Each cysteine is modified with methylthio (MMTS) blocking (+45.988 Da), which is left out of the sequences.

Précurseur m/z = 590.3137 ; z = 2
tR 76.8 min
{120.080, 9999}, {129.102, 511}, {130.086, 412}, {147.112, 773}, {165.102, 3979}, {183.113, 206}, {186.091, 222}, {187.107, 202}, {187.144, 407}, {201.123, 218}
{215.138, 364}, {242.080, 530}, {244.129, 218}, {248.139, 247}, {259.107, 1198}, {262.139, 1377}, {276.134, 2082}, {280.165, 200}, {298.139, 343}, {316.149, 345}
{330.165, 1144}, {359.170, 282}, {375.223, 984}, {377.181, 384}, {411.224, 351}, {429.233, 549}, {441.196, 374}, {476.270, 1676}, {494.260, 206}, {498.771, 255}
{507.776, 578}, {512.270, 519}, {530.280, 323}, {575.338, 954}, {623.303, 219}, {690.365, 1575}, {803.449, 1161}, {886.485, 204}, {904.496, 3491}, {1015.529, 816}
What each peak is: 147.112 y1+; 262.139 y2+; 375.223 y3+; 476.270 y4+; 575.338 y5+; 690.365 y6+; 803.449 y7+; 904.496 y8+; 276.134 b2+; 377.181 b3+; 129.102 y1-H2O+; 130.086 y1-NH3+; 244.129 y2-H2O+; 886.485 y8-H2O+; 507.776 y9-H2O++; 259.107 b2-NH3+; 359.170 b3-H2O+; 248.139 a2+; 183.113 VT-H2O internal; 187.144 TL-CO internal; 201.123 VT internal; 215.138 TL internal; 298.139 DVT-H2O internal; 316.149 DVT internal; 330.165 TLD internal; 429.233 TLDV internal; 120.080 immonium F
Sequence: FQTLDVTLDK
Probability correct: 99%
Could also be: none found
Error: -4.6 ppm | Intensity explained: 79% | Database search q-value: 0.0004

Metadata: The biological source of the sample is Marchantia polymorpha. Proteins were subjected to digestion with trypsin. The instrument in this experiment was Orbitrap Exploris 480; ions were fragmented by HCD.